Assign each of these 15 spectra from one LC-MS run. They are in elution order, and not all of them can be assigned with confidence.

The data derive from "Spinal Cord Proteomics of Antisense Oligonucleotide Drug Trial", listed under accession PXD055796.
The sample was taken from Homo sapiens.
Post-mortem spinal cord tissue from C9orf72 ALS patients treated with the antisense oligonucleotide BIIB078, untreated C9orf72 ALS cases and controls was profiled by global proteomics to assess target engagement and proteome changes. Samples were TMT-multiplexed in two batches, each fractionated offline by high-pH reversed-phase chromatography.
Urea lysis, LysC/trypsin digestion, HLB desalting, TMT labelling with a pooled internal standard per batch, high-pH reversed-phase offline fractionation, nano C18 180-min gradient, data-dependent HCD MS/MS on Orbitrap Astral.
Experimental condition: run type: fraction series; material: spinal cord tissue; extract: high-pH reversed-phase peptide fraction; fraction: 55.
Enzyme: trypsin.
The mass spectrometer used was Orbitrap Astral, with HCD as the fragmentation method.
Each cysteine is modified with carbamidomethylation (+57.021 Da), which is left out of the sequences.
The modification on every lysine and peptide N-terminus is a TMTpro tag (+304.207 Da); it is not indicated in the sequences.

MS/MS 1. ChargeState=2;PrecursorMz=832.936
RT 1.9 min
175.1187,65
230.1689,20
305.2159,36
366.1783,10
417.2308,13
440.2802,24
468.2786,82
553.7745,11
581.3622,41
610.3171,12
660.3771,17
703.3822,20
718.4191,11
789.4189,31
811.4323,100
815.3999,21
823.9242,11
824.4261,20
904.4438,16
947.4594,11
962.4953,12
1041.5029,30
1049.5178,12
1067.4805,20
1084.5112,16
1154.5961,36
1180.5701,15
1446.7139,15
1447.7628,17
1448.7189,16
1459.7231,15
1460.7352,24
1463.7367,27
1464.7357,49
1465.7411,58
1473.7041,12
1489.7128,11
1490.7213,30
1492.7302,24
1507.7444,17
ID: YLHDESGLNR(cit)R [90%]; or YLHDESGLN(deam)RR [5%]
These differ only in where the modification sits.
Modifications: citrullination on R10
Species: Homo sapiens
Peak annotations under the best match: 175.1187 [y1], 305.2159 [tag ion], 366.1783 [internal-LHD], 440.2802 [a1], 468.2786 [b1], 553.7745 [b7^2], 581.3622 [b2], 610.3171 [b8^2], 703.3822 [y6], 718.4191 [b3], 815.3999 [y7-NH3], 823.9242 [prec-H2O^2], 824.4261 [prec-NH3^2], 947.4594 [y8], 962.4953 [b5], 1049.5178 [b6], 1067.4805 [y9-NH3], 1084.5112 [y9], 1180.5701 [y10-NH3]

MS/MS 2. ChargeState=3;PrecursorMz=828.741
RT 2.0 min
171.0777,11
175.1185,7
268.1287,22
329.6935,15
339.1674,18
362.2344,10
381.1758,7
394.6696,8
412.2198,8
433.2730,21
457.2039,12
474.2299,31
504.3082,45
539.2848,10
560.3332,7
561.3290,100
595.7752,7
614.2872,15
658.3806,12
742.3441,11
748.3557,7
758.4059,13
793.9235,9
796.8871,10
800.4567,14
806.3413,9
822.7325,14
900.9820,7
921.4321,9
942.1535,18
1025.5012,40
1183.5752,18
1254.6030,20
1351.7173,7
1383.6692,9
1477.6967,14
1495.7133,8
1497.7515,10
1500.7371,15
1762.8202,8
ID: GAAGPP(ox)GPP(ox)GAAGTP(ox)GLQGM(ox)P(ox)GER [35%]
Peak annotations: 171.0777 [internal-P(ox)G], 175.1185 [y1], 268.1287 [internal-GPP(ox)], 339.1674 [internal-AGPP(ox)], 362.2344 [b1], 381.1758 [internal-P(ox)GPP(ox)], 394.6696 [y7-H2O^2], 412.2198 [internal-P(ox)GLQ], 433.2730 [b2], 457.2039 [y4-NH3], 474.2299 [y4], 504.3082 [b3], 561.3290 [b4], 595.7752 [y11^2], 614.2872 [y6-CH4SO], 658.3806 [b5], 742.3441 [y7-CH4SO], 806.3413 [y7], 822.7325 [prec-H2O^3], 1025.5012 [y10-CH4SO], 1254.6030 [y13-CH4SO], 1495.7133 [y16-CH4SO], 1762.8202 [y19-CH4SO]

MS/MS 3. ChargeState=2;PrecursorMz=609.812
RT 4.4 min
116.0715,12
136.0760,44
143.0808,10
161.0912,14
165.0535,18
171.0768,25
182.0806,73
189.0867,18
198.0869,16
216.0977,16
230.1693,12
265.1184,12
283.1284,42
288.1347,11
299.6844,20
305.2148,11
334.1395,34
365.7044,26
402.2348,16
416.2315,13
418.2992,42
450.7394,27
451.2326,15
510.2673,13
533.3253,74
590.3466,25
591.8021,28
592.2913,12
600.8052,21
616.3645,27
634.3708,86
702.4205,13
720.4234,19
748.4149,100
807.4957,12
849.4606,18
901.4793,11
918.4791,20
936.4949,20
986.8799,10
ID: LDTNTSTY [99%]
Modifications: only the fixed ones
Species: Homo sapiens
Peak annotations: 136.0760 [immonium Y], 161.0912 [internal-TS-CO], 171.0768 [internal-TS-H2O], 182.0806 [y1], 189.0867 [internal-TS], 198.0869 [internal-TN-H2O], 216.0977 [internal-TN], 265.1184 [y2-H2O], 283.1284 [y2], 305.2148 [tag ion], 418.2992 [b1], 533.3253 [b2], 600.8052 [prec-H2O^2], 616.3645 [b3-H2O], 634.3708 [b3], 720.4234 [a4], 748.4149 [b4], 849.4606 [b5], 918.4791 [b6-H2O], 936.4949 [b6]

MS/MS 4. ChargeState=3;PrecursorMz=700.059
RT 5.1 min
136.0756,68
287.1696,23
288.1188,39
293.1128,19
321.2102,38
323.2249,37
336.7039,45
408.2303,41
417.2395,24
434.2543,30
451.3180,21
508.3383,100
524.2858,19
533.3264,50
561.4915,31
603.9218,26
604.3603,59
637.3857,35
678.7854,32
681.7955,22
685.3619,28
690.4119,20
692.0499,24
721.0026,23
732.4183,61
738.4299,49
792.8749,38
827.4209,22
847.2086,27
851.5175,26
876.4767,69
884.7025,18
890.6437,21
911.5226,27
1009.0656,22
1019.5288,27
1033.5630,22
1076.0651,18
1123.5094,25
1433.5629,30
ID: EVAQTADARLTEGK with an M+1 precursor [90%]
Modifications: only the fixed ones
Species: Homo sapiens
Peak annotations: 288.1188 [internal-TAD], 434.2543 [b1], 451.3180 [y1], 508.3383 [y2], 533.3264 [b2], 604.3603 [b3], 637.3857 [y3], 732.4183 [b4], 738.4299 [y4], 851.5175 [y5], 1019.5288 [b7]

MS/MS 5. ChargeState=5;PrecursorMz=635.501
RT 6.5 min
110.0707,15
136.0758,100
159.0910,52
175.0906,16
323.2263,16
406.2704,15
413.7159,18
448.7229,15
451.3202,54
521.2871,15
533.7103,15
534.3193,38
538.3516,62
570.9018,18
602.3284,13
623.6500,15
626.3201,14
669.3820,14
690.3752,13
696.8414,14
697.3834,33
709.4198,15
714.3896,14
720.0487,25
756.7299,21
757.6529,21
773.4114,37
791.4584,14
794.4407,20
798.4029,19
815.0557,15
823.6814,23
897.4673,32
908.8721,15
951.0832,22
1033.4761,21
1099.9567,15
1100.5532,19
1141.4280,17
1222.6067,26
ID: TQYEAM(ox)ASSN(deam)MHEAEEWYRSK [55%]
Peak annotations: 110.0707 [immonium H], 136.0758 [immonium Y], 159.0910 [immonium W], 451.3202 [y1], 534.3193 [b2], 538.3516 [y2], 669.3820 [a3], 697.3834 [b3], 897.4673 [b5]

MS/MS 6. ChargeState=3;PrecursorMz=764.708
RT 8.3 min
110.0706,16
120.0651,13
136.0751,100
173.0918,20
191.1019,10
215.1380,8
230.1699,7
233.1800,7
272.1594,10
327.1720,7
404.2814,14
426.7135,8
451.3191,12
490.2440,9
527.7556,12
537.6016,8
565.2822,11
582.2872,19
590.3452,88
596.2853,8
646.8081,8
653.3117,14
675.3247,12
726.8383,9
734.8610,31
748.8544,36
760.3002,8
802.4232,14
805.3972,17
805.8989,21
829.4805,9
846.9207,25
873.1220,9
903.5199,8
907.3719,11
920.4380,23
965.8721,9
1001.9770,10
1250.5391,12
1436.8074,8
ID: VADPDHDHTGFLTEYVAT [99%]
Modifications: only the fixed ones
Species: Homo sapiens
Peak annotations: 110.0706 [immonium H], 120.0651 [y1], 136.0751 [immonium Y], 173.0918 [y2-H2O], 191.1019 [y2], 215.1380 [internal-LT], 272.1594 [y3-H2O], 404.2814 [b1], 527.7556 [b7^2], 590.3452 [b3], 596.2853 [b8^2], 646.8081 [b9^2], 675.3247 [b10^2], 748.8544 [b11^2], 802.4232 [b5], 805.3972 [b12^2], 805.8989 [b12^2 iso1], 846.9207 [b13-H2O^2], 920.4380 [b14^2], 1001.9770 [b15^2]

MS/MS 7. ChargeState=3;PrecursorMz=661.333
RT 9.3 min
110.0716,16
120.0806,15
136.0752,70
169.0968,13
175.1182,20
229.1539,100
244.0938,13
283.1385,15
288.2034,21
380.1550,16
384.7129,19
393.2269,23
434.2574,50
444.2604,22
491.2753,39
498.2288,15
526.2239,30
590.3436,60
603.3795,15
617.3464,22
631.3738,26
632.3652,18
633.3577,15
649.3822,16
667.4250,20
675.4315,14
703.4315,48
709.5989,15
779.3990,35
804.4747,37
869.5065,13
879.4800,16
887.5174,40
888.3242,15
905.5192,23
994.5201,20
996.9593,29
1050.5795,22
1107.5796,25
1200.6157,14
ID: GEVITTYCPANNEPI [90%]
Modifications: only the fixed ones
Species: Homo sapiens
Peak annotations: 136.0752 [immonium Y], 169.0968 [internal-PA], 229.1539 [y2], 244.0938 [internal-NE], 283.1385 [internal-PAN], 491.2753 [b2], 526.2239 [internal-PANNE], 590.3436 [b3], 675.4315 [a4], 703.4315 [b4], 804.4747 [b5], 887.5174 [b6-H2O], 905.5192 [b6], 1050.5795 [b7-H2O]

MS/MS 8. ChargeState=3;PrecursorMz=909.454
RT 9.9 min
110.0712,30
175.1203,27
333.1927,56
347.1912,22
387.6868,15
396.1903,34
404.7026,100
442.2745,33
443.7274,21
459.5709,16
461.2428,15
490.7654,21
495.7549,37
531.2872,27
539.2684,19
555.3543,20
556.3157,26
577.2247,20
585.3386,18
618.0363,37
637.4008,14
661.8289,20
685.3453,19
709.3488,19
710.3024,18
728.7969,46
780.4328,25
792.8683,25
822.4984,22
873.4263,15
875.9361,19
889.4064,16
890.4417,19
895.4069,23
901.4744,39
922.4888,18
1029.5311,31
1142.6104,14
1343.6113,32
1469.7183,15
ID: HNHDLS(-h2o)SYQDTIQQLENELR [80%]; or HNHDLSS(-h2o)YQDTIQQLENELR [5%]
These differ only in where the modification sits.
Species: Homo sapiens
Peak annotations under the best match: 110.0712 [immonium H], 175.1203 [y1], 347.1912 [b3^2], 396.1903 [b4-NH3^2], 404.7026 [b4^2], 442.2745 [b1], 461.2428 [b5^2], 495.7549 [b6^2], 531.2872 [y4], 539.2684 [b7^2], 556.3157 [b2], 792.8683 [b11^2], 901.4744 [y7], 1029.5311 [y8], 1142.6104 [y9], 1469.7183 [y12-NH3]

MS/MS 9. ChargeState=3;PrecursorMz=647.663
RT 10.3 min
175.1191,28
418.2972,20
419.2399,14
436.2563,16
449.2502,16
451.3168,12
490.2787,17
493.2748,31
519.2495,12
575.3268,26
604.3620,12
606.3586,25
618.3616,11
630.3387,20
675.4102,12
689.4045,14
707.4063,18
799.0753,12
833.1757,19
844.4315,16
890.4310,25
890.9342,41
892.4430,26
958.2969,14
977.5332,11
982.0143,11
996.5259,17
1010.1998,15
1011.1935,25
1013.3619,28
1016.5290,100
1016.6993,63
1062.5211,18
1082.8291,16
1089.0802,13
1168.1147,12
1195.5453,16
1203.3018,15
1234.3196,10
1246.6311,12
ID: MGLTEDEDVRAMLR with an M+1 precursor [90%]
Modifications: only the fixed ones
Species: Homo sapiens
Peak annotations: 175.1191 [y1], 419.2399 [y3], 436.2563 [b1], 490.2787 [y4], 493.2748 [b2], 606.3586 [b3], 707.4063 [b4], 1195.5453 [b8]

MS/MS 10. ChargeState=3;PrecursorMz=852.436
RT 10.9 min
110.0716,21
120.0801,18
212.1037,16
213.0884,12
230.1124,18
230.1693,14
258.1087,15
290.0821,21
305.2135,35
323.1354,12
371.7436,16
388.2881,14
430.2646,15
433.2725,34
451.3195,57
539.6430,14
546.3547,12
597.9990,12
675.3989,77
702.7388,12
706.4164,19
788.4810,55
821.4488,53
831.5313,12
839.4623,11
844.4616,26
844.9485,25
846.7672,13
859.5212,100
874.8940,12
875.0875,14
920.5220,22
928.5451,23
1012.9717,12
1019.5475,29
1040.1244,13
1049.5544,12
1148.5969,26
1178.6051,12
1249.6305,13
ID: QLELACETQEEVDS(-h2o)WK [85%]
Modifications: dehydration on S14
Species: Homo sapiens
Peak annotations: 212.1037 [internal-TQ-H2O], 230.1124 [internal-TQ], 258.1087 [internal-QE], 290.0821 [internal-CE], 305.2135 [tag ion], 433.2725 [b1], 451.3195 [y1], 546.3547 [b2], 675.3989 [b3], 706.4164 [y3], 788.4810 [b4], 821.4488 [y4], 846.7672 [prec-NH3^3], 859.5212 [b5], 920.5220 [y5], 1019.5475 [b6], 1049.5544 [y6], 1148.5969 [b7], 1178.6051 [y7], 1249.6305 [b8]

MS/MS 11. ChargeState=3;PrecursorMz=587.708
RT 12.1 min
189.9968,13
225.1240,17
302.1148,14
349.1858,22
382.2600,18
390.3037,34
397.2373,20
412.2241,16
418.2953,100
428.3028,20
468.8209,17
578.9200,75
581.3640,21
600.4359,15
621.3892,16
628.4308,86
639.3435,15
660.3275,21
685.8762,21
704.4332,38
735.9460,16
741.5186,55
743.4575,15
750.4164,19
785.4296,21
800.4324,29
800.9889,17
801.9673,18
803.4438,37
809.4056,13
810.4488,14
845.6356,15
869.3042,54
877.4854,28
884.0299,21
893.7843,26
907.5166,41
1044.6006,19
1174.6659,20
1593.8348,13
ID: IPLLIGGATT(-h2o)SK [50%]; or IPLLIGGATTS(-h2o)K [35%]; or IPLLIGGAT(-h2o)TSK [5%]
These differ only in where the modification sits.
Species: Homo sapiens
Peak annotations under the best match: 390.3037 [a1], 397.2373 [y5^2], 418.2953 [b1], 600.4359 [a3], 621.3892 [y3], 628.4308 [b3], 704.4332 [y4-H2O], 741.5186 [b4], 907.5166 [y7]

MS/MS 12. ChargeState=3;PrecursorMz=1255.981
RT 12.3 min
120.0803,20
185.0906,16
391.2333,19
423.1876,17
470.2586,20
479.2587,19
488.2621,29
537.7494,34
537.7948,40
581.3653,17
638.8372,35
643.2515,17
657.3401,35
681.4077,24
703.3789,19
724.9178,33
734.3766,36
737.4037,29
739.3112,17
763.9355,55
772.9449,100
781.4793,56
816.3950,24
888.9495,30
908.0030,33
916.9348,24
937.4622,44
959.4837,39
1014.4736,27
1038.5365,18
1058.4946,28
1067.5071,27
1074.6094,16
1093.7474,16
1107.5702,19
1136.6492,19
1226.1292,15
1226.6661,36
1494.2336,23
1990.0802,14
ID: HYELAGVAEGWEEGTEASPPTLQEVVTEK with an M+1 precursor [85%]
Modifications: only the fixed ones
Species: Homo sapiens
Peak annotations: 185.0906 [internal-SP], 470.2586 [internal-LQEV], 479.2587 [b6-H2O^2], 488.2621 [b6^2], 537.7948 [b7^2], 657.3401 [b10-H2O^2], 681.4077 [y3], 734.3766 [b3], 763.9355 [y11-H2O^2], 772.9449 [y11^2], 908.0030 [y14-NH3^2], 916.9348 [b14^2], 1058.4946 [b17-H2O^2], 1067.5071 [b17^2], 1074.6094 [b7], 1136.6492 [y7], 1990.0802 [y16]

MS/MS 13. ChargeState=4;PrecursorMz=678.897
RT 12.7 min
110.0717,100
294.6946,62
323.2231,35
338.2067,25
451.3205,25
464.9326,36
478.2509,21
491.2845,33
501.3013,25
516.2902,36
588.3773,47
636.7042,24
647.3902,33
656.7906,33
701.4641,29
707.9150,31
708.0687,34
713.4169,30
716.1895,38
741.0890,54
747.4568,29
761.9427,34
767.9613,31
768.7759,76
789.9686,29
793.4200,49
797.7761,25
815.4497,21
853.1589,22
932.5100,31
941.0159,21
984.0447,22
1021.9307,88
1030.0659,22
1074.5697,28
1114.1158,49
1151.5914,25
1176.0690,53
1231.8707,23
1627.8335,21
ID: WWGLQNKVENFIHK with an M+1 precursor [55%]
Peak annotations: 110.0717 [immonium H], 294.6946 [y2^2], 451.3205 [y1], 491.2845 [b1], 588.3773 [y2], 701.4641 [y3], 741.0890 [y13^3], 932.5100 [b10^2], 1074.5697 [y6-NH3]

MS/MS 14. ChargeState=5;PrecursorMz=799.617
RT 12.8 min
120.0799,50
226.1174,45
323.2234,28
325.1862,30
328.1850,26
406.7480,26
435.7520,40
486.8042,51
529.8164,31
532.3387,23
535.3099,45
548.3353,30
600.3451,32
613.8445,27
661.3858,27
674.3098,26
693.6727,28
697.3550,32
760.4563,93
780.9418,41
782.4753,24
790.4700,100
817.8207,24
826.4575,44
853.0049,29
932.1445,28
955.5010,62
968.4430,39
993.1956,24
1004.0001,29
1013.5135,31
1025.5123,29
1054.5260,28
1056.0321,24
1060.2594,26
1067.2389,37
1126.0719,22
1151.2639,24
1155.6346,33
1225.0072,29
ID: QVEVIVDTGAMAPGAPQVQAEEAELTVEAGHTATLR with an M+1 precursor [55%]
Peak annotations: 325.1862 [internal-PQV], 532.3387 [b2], 661.3858 [b3], 760.4563 [b4], 826.4575 [y8], 955.5010 [y9]

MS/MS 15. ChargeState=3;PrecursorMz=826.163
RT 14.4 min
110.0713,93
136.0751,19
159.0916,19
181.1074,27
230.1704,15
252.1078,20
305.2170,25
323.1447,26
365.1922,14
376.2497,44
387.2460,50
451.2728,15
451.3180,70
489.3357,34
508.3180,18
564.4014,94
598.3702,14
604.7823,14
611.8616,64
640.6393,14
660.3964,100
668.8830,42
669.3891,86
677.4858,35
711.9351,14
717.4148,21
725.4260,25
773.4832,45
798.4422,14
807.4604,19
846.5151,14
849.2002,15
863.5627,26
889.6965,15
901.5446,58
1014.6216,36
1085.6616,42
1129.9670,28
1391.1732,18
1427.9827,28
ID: ALGNIQIAHNLYWLLK with an M+1 precursor [99%]
Modifications: only the fixed ones
Species: Homo sapiens
Peak annotations: 110.0713 [immonium H], 136.0751 [immonium Y], 159.0916 [immonium W], 252.1078 [internal-HN], 323.1447 [internal-AHN], 365.1922 [internal-HNL], 376.2497 [b1], 451.3180 [y1], 489.3357 [b2], 564.4014 [y2], 611.8616 [b9^2], 660.3964 [b4], 668.8830 [b10^2], 669.3891 [b10^2 iso1], 677.4858 [y3], 725.4260 [b11^2], 773.4832 [b5], 798.4422 [b12-NH3^2], 863.5627 [y4], 901.5446 [b6], 1014.6216 [b7], 1085.6616 [b8]